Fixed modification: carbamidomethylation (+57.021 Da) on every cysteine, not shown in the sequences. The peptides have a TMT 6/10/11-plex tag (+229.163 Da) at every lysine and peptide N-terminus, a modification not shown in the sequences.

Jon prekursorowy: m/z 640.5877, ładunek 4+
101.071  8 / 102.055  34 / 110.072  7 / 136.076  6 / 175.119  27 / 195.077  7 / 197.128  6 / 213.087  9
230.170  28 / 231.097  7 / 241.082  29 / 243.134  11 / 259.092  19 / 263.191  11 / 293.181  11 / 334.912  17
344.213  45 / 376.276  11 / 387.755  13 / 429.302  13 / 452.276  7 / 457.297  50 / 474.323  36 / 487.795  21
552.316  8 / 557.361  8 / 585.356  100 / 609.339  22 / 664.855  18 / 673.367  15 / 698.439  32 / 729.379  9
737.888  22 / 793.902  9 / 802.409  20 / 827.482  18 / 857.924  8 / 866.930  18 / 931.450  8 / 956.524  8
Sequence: NLQLEEEEQNEAELKER - 99%
Formula: C102[13C]8H181N27[15N]2O40
Calculated mass: 2558.3230 Da
Error: -0.5 ppm
Intensity explained: 84%
Bond coverage: 14 of 16
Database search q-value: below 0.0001
Taxon: Mus musculus
Neutral mass: 2558.322 Da
Order not fixed by the main ion series: L14-E16
Labelled peaks: 175.119 [y1+], 387.755 [y4++], 452.276 [y5++], 487.795 [y6++], 552.316 [y7++], 609.339 [y8++], 673.367 [y9++], 737.888 [y10++], 802.409 [y11++], 866.930 [y12++], 931.450 [y13++], 344.213 [b1+], 457.297 [b2+], 585.356 [b3+], 698.439 [b4+], 827.482 [b5+], 956.524 [b6+], 664.855 [y9-NH3++], 729.379 [y10-NH3++], 793.902 [y11-NH3++], 857.924 [y12-H2O++], 429.302 [a2+], 557.361 [a3+], 231.097 [internal EE-CO], 241.082 [internal EE-H2O], 243.134 [internal LE], 259.092 [internal EE], 101.071 [imm Q], 102.055 [imm E], 230.170 [intact tag]

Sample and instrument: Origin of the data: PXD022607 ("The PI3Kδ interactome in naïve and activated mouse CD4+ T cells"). Sampled organism(s): Mus musculus. Peptides were produced with trypsin as the protease. Spectra were acquired by HCD fragmentation; the instrument was Q Exactive Plus.